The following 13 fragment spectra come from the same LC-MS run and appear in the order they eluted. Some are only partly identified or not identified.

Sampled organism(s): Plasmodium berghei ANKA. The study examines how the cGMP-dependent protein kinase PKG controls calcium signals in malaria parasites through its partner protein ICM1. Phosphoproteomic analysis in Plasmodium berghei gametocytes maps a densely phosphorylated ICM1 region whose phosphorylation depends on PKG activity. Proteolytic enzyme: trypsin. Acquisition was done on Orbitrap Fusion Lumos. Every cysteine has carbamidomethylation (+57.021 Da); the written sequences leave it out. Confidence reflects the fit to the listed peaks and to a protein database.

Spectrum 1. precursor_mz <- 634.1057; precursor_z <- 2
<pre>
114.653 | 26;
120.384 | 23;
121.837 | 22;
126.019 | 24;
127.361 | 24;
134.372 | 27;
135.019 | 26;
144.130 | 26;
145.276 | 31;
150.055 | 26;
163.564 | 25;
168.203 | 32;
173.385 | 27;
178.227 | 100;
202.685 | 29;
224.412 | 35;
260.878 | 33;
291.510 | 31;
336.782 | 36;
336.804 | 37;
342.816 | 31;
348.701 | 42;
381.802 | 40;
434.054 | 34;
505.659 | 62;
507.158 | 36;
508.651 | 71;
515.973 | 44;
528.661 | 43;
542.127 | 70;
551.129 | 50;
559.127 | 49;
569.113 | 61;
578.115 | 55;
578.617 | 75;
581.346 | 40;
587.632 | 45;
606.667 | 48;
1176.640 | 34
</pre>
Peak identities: -
Best hit: not identified

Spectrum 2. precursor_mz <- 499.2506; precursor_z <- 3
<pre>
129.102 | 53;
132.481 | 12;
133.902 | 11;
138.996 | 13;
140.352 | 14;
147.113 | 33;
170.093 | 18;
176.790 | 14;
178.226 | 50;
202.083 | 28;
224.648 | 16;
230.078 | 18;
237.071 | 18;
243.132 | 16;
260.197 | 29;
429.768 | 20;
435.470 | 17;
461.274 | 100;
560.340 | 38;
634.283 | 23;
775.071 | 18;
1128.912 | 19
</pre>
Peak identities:
129.102: y1-H2O+
147.113: y1+
202.083: a2+
230.078: b2+
260.197: y2+
461.274: y4+
560.340: y5+
634.283: b5+
Best hit: DNKFESNTVSNIK (98%)
Modified residues: none | Mass error: -1.0 ppm | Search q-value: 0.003 | Protein's organism: Plasmodium berghei

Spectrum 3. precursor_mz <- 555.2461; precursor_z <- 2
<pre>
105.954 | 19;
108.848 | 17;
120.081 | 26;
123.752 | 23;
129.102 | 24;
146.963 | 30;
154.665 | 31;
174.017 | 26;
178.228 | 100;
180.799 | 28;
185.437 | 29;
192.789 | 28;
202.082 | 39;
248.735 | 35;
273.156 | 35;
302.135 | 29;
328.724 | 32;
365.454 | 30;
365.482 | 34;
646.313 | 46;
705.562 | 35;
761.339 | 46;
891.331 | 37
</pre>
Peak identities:
120.081: Imm-F
202.082: b2+
646.313: y5+
761.339: y6+
Best hit: SNFDIDENR (85%) or anything else (15%)
Modified residues: none | Mass error: -0.8 ppm | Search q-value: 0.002 | Protein's organism: Plasmodium berghei

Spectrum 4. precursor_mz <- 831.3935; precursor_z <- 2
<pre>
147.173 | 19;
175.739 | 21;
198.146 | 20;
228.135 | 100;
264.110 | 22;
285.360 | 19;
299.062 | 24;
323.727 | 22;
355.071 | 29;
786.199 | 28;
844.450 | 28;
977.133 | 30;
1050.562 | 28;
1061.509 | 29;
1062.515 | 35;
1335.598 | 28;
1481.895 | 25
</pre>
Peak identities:
228.135: b2+
1061.509: y9+
1062.515: y9+ M+1
1335.598: y11+
Best hit: INVNCTEENDNVLK (60%) or anything else (40%)

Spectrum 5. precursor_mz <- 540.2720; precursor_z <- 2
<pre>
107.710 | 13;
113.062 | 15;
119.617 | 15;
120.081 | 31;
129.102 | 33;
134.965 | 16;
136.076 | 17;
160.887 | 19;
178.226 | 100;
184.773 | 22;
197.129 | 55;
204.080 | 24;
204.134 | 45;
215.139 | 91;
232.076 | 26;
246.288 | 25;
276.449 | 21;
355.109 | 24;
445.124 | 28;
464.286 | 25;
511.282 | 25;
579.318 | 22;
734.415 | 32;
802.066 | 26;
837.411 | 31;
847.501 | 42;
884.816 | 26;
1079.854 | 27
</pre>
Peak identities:
120.081: Imm-F
129.102: y1-H2O+
204.134: y2+
215.139: a2+
464.286: y4+
579.318: y5+
837.411: y8+
Best hit: ELNGSDFIGK (90%)
Modified residues: none | Mass error: -0.0 ppm | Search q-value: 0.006 | Protein's organism: Plasmodium berghei

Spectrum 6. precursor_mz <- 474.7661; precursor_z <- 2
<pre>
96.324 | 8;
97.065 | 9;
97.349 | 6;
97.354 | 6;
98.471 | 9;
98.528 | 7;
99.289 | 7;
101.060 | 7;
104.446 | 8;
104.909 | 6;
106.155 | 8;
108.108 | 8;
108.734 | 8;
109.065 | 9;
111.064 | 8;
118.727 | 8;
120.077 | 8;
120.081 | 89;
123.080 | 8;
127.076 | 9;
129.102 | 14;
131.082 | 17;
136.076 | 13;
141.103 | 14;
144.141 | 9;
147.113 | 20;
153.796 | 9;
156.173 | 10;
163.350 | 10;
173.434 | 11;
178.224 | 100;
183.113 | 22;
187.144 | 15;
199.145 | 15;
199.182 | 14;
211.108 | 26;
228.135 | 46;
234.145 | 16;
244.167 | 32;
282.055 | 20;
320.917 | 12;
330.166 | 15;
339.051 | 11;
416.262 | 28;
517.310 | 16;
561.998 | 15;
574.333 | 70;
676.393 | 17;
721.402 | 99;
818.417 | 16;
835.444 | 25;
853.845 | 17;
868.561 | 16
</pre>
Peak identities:
120.081: Imm-F
211.108: b2-NH3+
228.135: b2+
416.262: y4+
517.310: y5+
574.333: y6+
721.402: y7+
818.417: y8-NH3+
835.444: y8+
Best hit: LNFGTAGLR (95%)
Modified residues: none | Mass error: -1.3 ppm | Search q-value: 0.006 | Protein's organism: Plasmodium berghei

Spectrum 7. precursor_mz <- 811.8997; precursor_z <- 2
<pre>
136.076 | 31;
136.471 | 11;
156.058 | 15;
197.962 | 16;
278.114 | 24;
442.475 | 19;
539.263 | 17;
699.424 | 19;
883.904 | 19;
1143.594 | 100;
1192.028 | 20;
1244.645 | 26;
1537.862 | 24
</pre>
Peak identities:
136.076: Imm-Y
278.114: b2+
1143.594: y10+
1244.645: y11+
Best hit: YNTTPELEVDSNIK (60%) or anything else (40%)

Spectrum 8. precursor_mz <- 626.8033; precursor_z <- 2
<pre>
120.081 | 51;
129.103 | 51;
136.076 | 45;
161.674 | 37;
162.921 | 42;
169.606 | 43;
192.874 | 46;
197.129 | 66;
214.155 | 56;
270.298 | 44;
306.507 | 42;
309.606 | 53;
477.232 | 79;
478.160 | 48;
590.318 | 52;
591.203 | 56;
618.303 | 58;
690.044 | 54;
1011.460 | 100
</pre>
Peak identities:
120.081: Imm-F
129.103: y1-H2O+
214.155: a2+
477.232: y4+
590.318: y5+
1011.460: y8+
Best hit: QINFCIDTNK (80%) or anything else (20%)

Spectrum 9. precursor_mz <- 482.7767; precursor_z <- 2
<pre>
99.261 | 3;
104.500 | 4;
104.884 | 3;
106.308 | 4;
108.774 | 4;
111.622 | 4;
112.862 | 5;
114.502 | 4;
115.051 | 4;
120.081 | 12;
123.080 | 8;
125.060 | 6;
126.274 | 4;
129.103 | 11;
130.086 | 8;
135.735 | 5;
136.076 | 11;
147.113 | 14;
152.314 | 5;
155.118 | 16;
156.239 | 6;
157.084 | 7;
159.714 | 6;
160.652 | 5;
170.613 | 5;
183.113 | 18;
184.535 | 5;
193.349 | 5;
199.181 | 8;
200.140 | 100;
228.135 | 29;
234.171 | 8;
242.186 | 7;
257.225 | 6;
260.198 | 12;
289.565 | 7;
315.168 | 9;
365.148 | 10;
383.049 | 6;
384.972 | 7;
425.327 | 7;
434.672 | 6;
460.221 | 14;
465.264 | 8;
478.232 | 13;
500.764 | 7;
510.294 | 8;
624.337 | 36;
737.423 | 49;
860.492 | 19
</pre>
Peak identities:
129.103: y1-H2O+
130.086: y1-NH3+
136.076: Imm-Y
147.113: y1+
200.140: a2+
228.135: b2+
242.186: y2-H2O+
260.198: y2+
315.168: internal-INS
365.148: internal-NSY
478.232: internal-INSY
510.294: y4+
624.337: y5+
737.423: y6+
Best hit: NLINSYIK (90%)
Modified residues: none | Mass error: -0.1 ppm | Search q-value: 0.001 | Protein's organism: Plasmodium berghei

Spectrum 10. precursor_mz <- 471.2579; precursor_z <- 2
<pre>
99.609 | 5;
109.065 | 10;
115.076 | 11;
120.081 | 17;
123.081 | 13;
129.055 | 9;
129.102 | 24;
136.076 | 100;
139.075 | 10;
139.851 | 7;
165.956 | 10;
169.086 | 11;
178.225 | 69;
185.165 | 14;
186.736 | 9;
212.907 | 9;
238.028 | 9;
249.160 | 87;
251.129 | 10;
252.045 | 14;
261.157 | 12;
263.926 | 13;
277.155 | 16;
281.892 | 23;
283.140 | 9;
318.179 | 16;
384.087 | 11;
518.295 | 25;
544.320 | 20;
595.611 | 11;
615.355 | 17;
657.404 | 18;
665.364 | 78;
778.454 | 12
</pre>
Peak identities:
120.081: Imm-F
129.102: y1-H2O+
136.076: Imm-Y
249.160: a2+
261.157: y2+
277.155: b2+
318.179: y3+
518.295: y5+
665.364: y6+
778.454: y7+
Best hit: YIFSLGNK (90%)
Modified residues: none | Mass error: -0.6 ppm | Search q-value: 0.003 | Protein's organism: Plasmodium berghei

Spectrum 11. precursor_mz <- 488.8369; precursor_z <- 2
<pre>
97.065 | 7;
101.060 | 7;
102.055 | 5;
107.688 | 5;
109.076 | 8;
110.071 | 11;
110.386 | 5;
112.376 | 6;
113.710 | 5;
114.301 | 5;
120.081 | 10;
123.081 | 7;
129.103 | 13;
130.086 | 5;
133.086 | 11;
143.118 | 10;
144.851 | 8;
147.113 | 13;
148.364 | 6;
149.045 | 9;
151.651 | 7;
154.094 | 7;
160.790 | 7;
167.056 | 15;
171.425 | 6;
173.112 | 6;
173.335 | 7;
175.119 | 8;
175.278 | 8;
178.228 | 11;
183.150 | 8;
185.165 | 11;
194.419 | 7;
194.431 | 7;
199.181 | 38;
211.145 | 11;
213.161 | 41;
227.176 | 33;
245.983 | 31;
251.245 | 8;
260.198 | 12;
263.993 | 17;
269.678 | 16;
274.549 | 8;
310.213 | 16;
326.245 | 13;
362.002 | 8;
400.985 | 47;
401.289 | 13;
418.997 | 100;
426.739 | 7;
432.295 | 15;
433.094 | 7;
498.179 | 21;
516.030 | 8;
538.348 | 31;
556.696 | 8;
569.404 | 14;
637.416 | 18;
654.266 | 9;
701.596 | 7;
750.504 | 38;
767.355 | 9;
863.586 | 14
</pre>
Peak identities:
110.071: Imm-H
175.119: y1+
199.181: a2+
227.176: b2+
269.678: y4++
326.245: internal-LIV
401.289: y3+
432.295: y7++
538.348: y4+
637.416: y5+
750.504: y6+
863.586: y7+
Best hit: ILIVHLIR (90%)
Modified residues: none | Mass error: -0.1 ppm | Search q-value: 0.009 | Protein's organism: Plasmodium berghei
Further peaks fit a co-eluting peptide: HCAEVGLEPLVLK (3+, m/z 488.93): y1+ 147.113, y2+ 260.198, b4+ 498.179, y5+ 569.404, b6+ 654.266, b7+ 767.355

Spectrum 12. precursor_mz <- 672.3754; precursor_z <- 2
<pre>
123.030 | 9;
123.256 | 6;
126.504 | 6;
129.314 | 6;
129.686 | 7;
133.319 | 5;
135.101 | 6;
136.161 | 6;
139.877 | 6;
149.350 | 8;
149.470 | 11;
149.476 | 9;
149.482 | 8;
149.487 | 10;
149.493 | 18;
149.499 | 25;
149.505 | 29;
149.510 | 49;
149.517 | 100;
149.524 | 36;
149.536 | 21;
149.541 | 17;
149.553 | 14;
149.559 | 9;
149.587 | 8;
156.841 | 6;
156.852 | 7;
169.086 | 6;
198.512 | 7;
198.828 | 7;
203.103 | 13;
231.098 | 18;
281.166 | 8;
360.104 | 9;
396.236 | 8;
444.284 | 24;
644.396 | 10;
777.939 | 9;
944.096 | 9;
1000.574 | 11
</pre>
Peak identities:
203.103: a2+
231.098: b2+
444.284: y4+
644.396: y6+
1000.574: y9+
Best hit: TELNEISLPLSK (65%) or anything else (35%)

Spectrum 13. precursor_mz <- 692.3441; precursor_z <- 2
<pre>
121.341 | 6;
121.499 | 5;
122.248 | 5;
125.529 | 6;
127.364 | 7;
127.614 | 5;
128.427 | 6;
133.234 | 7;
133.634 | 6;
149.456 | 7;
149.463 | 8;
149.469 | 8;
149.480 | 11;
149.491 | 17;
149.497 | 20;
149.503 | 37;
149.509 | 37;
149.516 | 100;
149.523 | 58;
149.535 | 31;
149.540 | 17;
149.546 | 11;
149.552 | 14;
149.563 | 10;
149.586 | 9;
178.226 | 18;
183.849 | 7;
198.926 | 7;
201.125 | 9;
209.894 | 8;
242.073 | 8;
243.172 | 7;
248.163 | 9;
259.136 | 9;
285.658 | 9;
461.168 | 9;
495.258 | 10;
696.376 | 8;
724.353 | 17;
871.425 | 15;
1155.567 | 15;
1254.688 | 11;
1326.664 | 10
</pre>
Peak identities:
201.125: a2+
248.163: y2+
495.258: b5-H2O+
724.353: y6+
871.425: y7+
1155.567: y10+
Best hit: EVGNIFFVDDTK (75%) or anything else (25%)